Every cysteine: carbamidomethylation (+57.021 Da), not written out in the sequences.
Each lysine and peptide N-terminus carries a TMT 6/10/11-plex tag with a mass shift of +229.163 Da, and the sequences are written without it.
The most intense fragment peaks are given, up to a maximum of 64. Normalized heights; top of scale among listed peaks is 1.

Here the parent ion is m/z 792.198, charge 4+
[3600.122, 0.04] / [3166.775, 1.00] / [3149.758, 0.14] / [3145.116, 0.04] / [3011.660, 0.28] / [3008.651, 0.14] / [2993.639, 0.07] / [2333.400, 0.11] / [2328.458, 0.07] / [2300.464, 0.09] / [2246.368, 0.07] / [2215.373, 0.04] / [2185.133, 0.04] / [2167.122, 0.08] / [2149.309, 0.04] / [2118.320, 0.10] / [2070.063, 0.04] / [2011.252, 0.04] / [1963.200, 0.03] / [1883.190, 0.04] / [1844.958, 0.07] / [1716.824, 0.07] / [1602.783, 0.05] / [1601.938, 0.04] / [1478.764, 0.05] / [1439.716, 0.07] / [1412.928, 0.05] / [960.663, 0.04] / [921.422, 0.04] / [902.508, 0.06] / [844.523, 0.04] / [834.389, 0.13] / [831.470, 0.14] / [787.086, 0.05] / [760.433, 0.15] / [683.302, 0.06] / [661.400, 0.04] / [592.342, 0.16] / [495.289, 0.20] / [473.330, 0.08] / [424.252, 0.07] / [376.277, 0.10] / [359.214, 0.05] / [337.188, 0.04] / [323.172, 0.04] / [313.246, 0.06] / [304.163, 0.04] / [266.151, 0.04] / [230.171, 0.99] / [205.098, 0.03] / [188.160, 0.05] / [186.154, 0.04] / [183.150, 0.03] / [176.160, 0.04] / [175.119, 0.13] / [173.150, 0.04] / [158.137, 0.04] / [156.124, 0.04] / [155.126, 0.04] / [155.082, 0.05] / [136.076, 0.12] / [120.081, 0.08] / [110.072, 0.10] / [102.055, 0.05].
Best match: ESLCDSPHQNLSRPLLENKLK
Match probability: 90%
Chemical formula: C129[13C]12H236N35[15N]3O41S
Calculated mass: 3164.7585 Da
Intensity explained: 25%
Backbone bonds with an ion: 8 of 20
Source protein: U2 snRNP-associated SURP motif-containing protein (U2SURP, O15042)
Position in protein: 62-82
Neutral mass: 3164.763 Da
Fragment assignments: Imm-E 102.055, Imm-H 110.072, whole tag 230.171, b1 359.214, y1 376.277, b5 834.389, b6 921.422, y4 960.663, y8 1412.928, y12 1883.190, y13 2011.252

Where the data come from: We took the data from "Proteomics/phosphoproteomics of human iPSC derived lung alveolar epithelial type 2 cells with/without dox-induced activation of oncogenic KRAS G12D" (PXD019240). Species: Homo sapiens. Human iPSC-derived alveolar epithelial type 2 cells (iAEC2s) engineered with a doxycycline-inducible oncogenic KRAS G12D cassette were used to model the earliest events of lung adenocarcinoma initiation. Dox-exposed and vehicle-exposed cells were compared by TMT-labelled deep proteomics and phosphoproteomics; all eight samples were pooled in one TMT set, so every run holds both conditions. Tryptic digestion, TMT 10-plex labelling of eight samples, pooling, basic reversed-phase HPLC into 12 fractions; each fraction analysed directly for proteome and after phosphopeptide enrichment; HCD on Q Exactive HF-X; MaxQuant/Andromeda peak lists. Sample details: strain: iPSC line with NKX2-1 GFP and SFTPC tdTomato reporters; material: iPSC-derived alveolar epithelial type 2 cells; genotype: doxycycline-inducible KRAS G12D in AAVS1; extract: whole proteome; tmt mix: doxycycline vs vehicle. Enzymatic digestion was performed using trypsin. Run on Q Exactive HF-X. Note that fragments of known charge are reported as if singly charged.